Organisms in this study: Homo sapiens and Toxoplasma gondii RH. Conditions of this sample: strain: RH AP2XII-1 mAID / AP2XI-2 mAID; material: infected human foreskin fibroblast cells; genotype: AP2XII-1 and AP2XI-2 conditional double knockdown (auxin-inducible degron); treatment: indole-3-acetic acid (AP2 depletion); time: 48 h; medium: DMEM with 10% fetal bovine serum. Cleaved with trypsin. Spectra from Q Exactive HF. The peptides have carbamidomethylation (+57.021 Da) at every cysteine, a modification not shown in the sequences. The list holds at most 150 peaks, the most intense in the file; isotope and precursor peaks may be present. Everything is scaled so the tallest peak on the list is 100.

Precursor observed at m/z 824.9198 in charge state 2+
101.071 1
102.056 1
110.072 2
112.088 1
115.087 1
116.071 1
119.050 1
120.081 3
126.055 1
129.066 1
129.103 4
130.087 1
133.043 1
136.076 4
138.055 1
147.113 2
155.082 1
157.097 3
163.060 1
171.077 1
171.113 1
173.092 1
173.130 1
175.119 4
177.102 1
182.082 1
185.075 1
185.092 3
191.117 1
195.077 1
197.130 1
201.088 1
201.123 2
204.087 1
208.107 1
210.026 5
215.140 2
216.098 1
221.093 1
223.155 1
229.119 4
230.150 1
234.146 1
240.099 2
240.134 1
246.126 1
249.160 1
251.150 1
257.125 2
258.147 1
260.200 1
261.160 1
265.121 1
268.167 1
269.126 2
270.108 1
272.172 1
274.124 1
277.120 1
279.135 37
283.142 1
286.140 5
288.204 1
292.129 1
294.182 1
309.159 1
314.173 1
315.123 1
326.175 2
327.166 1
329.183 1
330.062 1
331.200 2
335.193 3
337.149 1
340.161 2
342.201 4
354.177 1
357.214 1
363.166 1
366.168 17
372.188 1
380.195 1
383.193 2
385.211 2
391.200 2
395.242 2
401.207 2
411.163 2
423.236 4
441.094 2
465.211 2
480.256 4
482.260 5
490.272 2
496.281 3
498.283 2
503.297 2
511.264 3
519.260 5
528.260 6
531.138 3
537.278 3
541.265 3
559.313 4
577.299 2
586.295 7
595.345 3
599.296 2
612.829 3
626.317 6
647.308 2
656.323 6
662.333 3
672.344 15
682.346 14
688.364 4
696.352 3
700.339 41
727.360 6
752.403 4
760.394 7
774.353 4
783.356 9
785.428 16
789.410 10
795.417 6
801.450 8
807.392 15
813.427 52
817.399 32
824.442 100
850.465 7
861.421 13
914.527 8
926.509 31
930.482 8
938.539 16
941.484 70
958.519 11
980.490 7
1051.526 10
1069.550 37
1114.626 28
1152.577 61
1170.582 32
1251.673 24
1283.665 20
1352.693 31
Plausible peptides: {"LTAHGGYIQQTISPY": "firm, 99%"}
Mods: none
Theoretical neutral mass: 1647.8257 Da
Neutral mass: 1647.825 Da
Specificity: one end was not made by the enzyme
Residues the ladder does not order: L1-T2
Fragment assignments: 101.071 -> imm. Q, 110.072 -> imm. H, 136.076 -> imm. Y, 155.082 -> internal TA-H2O, 157.097 -> internal SP-CO, 173.092 -> internal TA, 173.130 -> internal IS-CO, 182.082 -> y1, 185.092 -> internal SP, 197.130 -> b2-H2O, 201.123 -> internal IS, 215.140 -> b2, 221.093 -> internal GY, 257.125 -> internal QQ, 268.167 -> b3-H2O, 279.135 -> y2, 366.168 -> y3, 391.200 -> internal GGYI, 395.242 -> a4, 423.236 -> b4, 480.256 -> b5, 519.260 -> b6-H2O, 537.278 -> b6, 672.344 -> a7, 682.346 -> y12(2+), 700.339 -> b7, 785.428 -> a8, 795.417 -> b8-H2O, 813.427 -> b8, 941.484 -> b9, 1051.526 -> b10-H2O, 1069.550 -> b10, 1152.577 -> b11-H2O, 1170.582 -> b11, 1283.665 -> b12, 1352.693 -> b13-H2O